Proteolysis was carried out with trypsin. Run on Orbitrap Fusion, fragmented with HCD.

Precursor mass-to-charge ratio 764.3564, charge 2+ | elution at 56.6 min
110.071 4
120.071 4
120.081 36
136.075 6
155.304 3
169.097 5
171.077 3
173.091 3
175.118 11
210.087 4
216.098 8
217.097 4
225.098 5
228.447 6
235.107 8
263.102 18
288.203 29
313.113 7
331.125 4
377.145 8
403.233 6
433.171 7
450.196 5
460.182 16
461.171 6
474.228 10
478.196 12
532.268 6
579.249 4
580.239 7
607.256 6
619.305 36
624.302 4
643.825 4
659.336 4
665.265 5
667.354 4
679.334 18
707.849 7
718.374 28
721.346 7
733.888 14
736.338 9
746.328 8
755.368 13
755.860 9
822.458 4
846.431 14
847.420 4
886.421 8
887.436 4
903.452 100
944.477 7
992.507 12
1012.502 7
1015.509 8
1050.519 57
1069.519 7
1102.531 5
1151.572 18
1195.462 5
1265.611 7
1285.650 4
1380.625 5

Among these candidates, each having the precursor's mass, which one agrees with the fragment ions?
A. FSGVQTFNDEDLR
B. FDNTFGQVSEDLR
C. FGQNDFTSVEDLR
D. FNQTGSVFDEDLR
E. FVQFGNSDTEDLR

B. The counts of b and y ions that match are 6 for A, 15 for B, 6 for C, 5 for D and 5 for E.

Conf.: 99%
Peak assignments: 120.081 -> imm. F, 175.118 -> y1, 216.098 -> internal NT, 235.107 -> a2, 263.102 -> b2, 288.203 -> y2, 313.113 -> internal DNT-H2O, 331.125 -> internal DNT, 377.145 -> b3, 403.233 -> y3, 450.196 -> a4, 460.182 -> b4-H2O, 461.171 -> b4-NH3, 478.196 -> b4, 532.268 -> y4, 607.256 -> b5-H2O, 619.305 -> y5, 624.302 -> y11-H2O 2+, 718.374 -> y6, 846.431 -> y7, 886.421 -> y8-NH3, 903.452 -> y8, 1050.519 -> y9, 1151.572 -> y10, 1265.611 -> y11, 1380.625 -> y12